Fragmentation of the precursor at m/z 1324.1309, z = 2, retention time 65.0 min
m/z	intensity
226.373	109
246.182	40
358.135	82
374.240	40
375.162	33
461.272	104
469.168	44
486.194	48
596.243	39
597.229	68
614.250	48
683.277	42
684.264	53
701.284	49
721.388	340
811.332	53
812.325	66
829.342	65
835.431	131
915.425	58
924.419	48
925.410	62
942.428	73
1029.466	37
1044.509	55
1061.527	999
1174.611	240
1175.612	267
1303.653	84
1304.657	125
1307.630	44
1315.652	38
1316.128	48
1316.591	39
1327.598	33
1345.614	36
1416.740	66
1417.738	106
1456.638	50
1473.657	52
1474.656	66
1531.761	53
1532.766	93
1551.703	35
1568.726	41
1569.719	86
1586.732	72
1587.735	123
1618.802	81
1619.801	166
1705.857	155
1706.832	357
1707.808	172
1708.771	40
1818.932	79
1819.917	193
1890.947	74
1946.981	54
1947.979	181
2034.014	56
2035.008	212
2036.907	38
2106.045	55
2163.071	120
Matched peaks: 246.182 = y2, 374.240 = y3, 461.272 = y4, 721.388 = y6, 835.431 = y7, 1061.527 = y9, 1174.611 = y10, 1303.653 = y11, 1416.740 = y12, 1531.761 = y13, 1618.802 = y14, 1946.981 = y18, 2034.014 = y19, 358.135 = b4, 486.194 = b5, 614.250 = b7, 701.284 = b8, 829.342 = b10, 942.428 = b11, 1029.466 = b12, 1473.657 = b16, 1586.732 = b17, 1044.509 = y9-17, 469.168 = b5-17, 596.243 = b7-18, 597.229 = b7-17, 683.277 = b8-18, 684.264 = b8-17, 811.332 = b10-18, 812.325 = b10-17, 924.419 = b11-18, 925.410 = b11-17, 1568.726 = b17-18, 1175.612 = y10+i, 1304.657 = y11+i, 1417.738 = y12+i, 1474.656 = b16+i, 1532.766 = y13+i, 1587.735 = b17+i
Best match: GANDQGASGALSSDLELPENPYSQVK, probability 0.99
Elemental formula: C111H175N31O44
Error: +2.4 ppm
Matched intensity: 63%
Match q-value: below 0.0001
Observed mass: 2646.247 Da
Stretches of unproven order: G1-D4, G6-A7, G9-A10, P18-E19, P21-Y22, V25-K26

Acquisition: Organism of origin: Homo sapiens. Sample conditions: strain: MCF7; material: cells; extract: pan-14-3-3 immunoprecipitation. Cleaved with trypsin. The mass spectrometer used was Orbitrap Exploris 480, with HCD as the fragmentation method.